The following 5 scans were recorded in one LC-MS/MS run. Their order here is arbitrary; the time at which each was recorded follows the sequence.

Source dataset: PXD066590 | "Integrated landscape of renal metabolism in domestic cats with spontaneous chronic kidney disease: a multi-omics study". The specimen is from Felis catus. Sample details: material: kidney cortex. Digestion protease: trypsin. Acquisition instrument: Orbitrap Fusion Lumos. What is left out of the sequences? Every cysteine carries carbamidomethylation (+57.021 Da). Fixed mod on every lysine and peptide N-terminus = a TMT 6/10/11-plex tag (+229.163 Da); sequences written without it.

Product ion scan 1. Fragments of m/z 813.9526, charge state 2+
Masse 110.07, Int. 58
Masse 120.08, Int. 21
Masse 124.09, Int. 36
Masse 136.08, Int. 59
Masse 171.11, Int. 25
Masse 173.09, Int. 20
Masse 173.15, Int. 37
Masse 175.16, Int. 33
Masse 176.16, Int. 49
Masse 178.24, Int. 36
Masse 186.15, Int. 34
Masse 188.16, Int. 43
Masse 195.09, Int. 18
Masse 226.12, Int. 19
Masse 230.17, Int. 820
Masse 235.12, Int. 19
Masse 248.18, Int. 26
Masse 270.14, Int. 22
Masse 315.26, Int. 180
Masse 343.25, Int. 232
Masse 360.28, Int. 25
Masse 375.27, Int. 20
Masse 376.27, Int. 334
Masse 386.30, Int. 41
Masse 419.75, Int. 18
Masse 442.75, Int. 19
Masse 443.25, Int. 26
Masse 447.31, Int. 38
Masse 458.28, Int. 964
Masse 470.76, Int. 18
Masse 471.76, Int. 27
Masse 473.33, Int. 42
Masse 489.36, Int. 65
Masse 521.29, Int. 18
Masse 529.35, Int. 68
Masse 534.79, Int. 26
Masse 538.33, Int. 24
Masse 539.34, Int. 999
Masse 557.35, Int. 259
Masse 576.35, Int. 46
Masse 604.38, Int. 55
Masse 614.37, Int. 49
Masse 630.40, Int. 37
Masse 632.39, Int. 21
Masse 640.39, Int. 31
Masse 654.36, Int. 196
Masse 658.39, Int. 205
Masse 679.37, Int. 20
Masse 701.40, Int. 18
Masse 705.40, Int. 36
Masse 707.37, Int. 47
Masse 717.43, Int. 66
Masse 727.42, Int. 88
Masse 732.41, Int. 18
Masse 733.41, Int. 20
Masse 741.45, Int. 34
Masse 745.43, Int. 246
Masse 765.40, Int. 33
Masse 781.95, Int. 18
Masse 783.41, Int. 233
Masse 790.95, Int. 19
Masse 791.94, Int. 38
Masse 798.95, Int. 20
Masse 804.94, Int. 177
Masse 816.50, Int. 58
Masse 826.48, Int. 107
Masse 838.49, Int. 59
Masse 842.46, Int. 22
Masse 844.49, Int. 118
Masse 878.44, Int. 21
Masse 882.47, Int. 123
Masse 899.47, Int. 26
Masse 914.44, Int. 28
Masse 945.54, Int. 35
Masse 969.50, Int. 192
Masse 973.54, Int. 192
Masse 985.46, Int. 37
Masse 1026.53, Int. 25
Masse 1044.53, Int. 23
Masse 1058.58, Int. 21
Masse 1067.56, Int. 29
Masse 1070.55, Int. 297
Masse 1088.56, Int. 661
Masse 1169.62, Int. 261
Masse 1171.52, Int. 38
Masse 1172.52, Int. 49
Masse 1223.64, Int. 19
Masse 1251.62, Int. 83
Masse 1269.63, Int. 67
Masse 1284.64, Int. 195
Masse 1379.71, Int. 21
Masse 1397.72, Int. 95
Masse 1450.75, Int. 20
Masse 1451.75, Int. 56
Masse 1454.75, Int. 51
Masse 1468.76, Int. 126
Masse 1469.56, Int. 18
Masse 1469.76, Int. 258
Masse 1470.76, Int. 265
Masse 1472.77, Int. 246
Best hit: LDVTSVEDYK, high
Marked peaks:
376.27 → y1 +K
539.34 → y2 +Y
654.36 → y3 +D
783.41 → y4 +E
882.47 → y5 +V
969.50 → y6 +S
1070.55 → y7 +T
1169.62 → y8 +V
1284.64 → y9 +D
343.25 → b1 +L
458.28 → b2 +D
557.35 → b3 +V
658.39 → b4 +T
745.43 → b5 +S
844.49 → b6 +V
973.54 → b7 +E
1088.56 → b8 +D
1251.62 → b9 +Y
765.40 → y4-H2O
640.39 → b4-H2O
727.42 → b5-H2O
826.48 → b6-H2O
315.26 → a1
529.35 → a3
630.40 → a4
717.43 → a5
816.50 → a6
945.54 → a7
1223.64 → a9
804.94 → precursor-H2O^2+
136.08 → immonium Y
230.17 → whole tag
Apparently also in the isolation window: FSGWYDADLSPAGHEEAK/3 at m/z 813.41, with y2 447.31, b3 521.29, y3 576.35, b4 707.37, y5 842.46, y6 899.47, b6 985.46, y8 1067.56, b8 1171.52
Recorded at 113.5 min

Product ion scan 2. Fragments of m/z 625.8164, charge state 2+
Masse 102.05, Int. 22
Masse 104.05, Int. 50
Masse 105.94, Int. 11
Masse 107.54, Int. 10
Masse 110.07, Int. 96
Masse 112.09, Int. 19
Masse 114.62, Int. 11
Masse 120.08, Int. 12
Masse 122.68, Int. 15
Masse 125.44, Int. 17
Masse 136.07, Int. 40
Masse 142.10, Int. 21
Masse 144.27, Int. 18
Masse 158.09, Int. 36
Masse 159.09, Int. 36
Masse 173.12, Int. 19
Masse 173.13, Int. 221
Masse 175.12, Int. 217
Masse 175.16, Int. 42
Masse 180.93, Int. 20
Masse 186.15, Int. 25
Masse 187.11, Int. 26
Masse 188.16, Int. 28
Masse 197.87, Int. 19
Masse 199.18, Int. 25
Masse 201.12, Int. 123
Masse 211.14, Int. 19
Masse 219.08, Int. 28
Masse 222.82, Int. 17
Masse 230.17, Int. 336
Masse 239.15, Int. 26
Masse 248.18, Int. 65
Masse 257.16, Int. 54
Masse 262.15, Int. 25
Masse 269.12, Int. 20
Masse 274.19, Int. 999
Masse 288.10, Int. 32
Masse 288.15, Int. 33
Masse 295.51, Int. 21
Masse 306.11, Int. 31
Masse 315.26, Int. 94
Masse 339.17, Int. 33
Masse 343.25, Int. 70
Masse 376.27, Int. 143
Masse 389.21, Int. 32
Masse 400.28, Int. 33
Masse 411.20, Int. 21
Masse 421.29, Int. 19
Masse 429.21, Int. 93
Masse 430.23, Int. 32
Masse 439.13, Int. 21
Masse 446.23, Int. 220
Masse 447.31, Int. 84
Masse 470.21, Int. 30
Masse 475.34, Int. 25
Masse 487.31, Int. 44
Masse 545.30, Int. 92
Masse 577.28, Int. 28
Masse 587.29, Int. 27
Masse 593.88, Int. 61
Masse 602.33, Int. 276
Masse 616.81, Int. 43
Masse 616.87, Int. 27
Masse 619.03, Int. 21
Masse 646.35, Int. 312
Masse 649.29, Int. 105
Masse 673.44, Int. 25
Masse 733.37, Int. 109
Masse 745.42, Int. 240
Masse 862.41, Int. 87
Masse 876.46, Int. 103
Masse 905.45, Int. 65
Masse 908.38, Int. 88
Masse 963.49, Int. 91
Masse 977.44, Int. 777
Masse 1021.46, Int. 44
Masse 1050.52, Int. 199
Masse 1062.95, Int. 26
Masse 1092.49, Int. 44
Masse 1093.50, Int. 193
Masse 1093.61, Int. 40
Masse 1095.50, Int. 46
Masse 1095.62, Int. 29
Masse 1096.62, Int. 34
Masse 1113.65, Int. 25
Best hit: LGSDMEDVR, high
Marked peaks:
175.12 → y1 +R
274.19 → y2 +V
389.21 → y3 +D
649.29 → y5 +ME
908.38 → y8 +GSD
343.25 → b1 +L
400.28 → b2 +G
487.31 → b3 +S
602.33 → b4 +D
733.37 → b5 +M
862.41 → b6 +E
977.44 → b7 +D
158.09 → y1-NH3
257.16 → y2-NH3
315.26 → a1
616.81 → precursor-H2O^2+
102.05 → immonium E
104.05 → immonium M
112.09 → immonium R-NH3
230.17 → whole tag
Recorded at 46.5 min

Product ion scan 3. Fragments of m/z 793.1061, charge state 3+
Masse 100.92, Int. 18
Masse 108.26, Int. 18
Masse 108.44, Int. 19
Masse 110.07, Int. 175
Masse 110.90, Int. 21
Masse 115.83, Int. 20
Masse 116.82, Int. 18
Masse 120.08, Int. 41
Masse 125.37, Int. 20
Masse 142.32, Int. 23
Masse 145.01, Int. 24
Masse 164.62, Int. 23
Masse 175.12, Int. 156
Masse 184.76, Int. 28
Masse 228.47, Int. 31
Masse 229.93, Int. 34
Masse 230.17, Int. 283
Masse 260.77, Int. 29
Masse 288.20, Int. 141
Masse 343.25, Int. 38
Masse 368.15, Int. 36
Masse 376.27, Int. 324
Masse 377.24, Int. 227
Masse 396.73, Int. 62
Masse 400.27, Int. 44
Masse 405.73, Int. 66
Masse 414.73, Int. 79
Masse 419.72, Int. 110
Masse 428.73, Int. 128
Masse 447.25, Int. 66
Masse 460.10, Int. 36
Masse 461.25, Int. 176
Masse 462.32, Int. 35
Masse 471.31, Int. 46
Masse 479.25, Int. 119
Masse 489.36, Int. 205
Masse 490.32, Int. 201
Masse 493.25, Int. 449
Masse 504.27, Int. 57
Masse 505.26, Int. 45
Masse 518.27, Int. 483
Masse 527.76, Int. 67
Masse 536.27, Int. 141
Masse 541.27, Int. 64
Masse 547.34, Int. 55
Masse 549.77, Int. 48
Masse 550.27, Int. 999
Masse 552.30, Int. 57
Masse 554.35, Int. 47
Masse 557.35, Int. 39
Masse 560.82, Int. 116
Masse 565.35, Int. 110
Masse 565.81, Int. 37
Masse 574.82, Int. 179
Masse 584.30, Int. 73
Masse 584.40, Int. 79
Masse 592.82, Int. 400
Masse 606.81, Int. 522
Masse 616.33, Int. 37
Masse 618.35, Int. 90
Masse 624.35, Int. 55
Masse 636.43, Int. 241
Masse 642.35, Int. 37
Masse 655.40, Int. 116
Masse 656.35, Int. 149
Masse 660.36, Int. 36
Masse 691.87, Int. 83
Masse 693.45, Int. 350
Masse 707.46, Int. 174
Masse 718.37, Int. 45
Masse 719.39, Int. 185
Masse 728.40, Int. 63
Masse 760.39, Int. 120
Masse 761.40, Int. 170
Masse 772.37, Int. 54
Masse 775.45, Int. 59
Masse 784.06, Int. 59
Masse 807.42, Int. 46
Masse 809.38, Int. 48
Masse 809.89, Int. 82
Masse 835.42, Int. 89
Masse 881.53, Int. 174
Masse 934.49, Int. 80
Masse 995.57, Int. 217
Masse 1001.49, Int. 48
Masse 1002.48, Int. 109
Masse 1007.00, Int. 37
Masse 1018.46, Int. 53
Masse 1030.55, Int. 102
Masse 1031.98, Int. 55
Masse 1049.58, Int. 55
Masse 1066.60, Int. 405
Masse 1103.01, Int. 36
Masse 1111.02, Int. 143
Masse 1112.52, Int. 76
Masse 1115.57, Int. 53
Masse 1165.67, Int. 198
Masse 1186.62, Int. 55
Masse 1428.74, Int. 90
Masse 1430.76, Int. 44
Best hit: GAM[Oxidation]LTHENIVANSSAFLK, high
Marked peaks:
376.27 → y1 +K
489.36 → y2 +L
636.43 → y3 +F
707.46 → y4 +A
881.53 → y6 +SS
995.57 → y7 +N
1066.60 → y8 +A
1165.67 → y9 +V
505.26 → b3 +GAM[Oxidation]
618.35 → b4 +L
719.39 → b5 +T
428.73 → b6^2+ +H
493.25 → b7^2+ +E
550.27 → b8^2+ +N
606.81 → b9^2+ +I
656.35 → b10^2+ +V
691.87 → b11^2+ +A
1049.58 → y8-NH3
554.35 → b4-CH4SO
655.40 → b5-CH4SO
419.72 → b6-H2O^2+
541.27 → b8-H2O^2+
368.15 → int(THE)
110.07 → immonium H
120.08 → immonium F
230.17 → whole tag
Recorded at 106.3 min

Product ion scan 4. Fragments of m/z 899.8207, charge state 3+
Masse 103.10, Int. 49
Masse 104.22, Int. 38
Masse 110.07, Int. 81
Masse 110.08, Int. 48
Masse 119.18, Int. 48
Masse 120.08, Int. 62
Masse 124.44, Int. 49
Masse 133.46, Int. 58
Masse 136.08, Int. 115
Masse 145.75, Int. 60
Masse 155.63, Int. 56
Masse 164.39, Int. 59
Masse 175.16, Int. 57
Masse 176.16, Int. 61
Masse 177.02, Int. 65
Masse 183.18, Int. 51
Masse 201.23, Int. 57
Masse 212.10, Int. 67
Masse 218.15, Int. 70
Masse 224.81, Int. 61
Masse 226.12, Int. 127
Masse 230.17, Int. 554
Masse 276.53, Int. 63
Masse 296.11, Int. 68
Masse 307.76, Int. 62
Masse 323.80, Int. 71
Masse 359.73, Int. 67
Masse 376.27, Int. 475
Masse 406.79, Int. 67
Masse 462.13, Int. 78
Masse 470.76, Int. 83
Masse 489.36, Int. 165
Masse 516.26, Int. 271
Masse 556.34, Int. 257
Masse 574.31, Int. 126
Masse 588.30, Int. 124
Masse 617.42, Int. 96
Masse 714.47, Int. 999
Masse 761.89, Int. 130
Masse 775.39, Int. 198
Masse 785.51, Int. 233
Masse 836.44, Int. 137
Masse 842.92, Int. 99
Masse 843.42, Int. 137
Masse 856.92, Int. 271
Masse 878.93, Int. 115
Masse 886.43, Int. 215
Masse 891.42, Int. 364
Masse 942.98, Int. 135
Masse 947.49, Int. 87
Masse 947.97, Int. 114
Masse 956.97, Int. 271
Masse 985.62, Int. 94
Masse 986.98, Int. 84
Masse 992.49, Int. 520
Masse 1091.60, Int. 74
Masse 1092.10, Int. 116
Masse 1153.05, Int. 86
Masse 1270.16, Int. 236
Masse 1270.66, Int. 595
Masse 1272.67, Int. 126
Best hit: GNDQVRFELTCYSLAPQIK, high
Marked peaks:
376.27 → y1 +K
489.36 → y2 +I
617.42 → y3 +Q
714.47 → y4 +P
785.51 → y5 +A
985.62 → y7 +SL
1091.60 → y16^2+
516.26 → b3 +GND
588.30 → b8^2+
775.39 → b11^2+ +LTC
856.92 → b12^2+ +Y
956.97 → b14^2+ +SL
992.49 → b15^2+ +A
891.42 → b13-H2O^2+
947.97 → b14-H2O^2+
226.12 → int(PQ)
120.08 → immonium F
136.08 → immonium Y
230.17 → whole tag
1092.10 → y16^2+ isotope
Recorded at 125.6 min

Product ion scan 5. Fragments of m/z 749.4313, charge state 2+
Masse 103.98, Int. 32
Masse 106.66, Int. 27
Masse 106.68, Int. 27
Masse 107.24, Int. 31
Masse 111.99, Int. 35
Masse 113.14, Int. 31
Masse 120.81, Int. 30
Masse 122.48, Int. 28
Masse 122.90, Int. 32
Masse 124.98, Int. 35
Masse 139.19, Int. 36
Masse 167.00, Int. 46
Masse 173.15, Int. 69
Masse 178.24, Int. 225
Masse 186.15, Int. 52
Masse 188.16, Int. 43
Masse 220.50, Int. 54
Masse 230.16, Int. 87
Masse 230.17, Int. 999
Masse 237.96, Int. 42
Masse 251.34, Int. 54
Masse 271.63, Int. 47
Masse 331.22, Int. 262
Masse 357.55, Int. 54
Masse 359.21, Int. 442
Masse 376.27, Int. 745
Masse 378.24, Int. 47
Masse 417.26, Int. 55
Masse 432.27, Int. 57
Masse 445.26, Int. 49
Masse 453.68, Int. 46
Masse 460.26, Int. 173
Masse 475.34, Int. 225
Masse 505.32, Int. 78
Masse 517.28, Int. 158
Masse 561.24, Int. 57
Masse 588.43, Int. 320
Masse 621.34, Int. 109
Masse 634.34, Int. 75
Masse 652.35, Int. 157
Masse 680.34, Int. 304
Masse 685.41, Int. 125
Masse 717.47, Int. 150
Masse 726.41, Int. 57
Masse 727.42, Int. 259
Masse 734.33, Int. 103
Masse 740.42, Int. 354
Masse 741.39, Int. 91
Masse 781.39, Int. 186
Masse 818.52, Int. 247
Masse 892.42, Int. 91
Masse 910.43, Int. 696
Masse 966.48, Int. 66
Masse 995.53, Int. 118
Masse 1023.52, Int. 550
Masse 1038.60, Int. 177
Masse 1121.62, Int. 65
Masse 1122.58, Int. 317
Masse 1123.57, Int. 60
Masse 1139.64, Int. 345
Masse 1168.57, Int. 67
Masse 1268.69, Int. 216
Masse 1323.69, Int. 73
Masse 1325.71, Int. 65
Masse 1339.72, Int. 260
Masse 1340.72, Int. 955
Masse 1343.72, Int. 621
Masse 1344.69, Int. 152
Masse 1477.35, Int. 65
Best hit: ETGYTELVK, high
Marked peaks:
376.27 → y1 +K
475.34 → y2 +V
588.43 → y3 +L
717.47 → y4 +E
818.52 → y5 +T
1038.60 → y7 +GY
1139.64 → y8 +T
359.21 → b1 +E
460.26 → b2 +T
517.28 → b3 +G
680.34 → b4 +Y
781.39 → b5 +T
910.43 → b6 +E
1023.52 → b7 +L
1122.58 → b8 +V
892.42 → b6-H2O
331.22 → a1
432.27 → a2
652.35 → a4
995.53 → a7
740.42 → precursor-H2O^2+
230.17 → whole tag
Recorded at 68.8 min